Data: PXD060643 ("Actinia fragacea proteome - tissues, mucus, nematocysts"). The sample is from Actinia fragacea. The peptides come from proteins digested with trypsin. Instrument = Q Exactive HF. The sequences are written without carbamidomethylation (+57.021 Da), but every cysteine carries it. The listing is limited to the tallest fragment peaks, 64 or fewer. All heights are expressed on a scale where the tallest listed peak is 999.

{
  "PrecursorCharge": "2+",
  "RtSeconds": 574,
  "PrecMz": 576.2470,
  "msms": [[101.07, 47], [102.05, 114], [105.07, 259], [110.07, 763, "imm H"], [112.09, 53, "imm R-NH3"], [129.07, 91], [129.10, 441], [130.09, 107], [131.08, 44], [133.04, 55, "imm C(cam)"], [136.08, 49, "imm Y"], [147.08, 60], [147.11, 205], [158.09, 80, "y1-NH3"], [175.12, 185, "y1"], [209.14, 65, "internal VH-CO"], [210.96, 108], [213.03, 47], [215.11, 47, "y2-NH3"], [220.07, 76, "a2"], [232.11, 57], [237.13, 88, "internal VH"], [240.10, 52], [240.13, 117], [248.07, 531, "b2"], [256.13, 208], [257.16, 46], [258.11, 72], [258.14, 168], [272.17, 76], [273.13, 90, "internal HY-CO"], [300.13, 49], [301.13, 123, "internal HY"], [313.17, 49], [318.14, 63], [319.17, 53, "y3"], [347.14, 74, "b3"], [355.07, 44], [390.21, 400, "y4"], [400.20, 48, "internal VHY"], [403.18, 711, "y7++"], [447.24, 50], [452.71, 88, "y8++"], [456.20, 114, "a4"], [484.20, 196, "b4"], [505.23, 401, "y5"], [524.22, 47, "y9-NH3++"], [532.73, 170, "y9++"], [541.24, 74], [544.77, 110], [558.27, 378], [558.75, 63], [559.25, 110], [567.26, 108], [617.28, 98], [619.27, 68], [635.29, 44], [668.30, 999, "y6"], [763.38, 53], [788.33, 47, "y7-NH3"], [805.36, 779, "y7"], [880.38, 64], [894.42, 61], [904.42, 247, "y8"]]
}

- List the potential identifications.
  SCVHYDASGR 0.99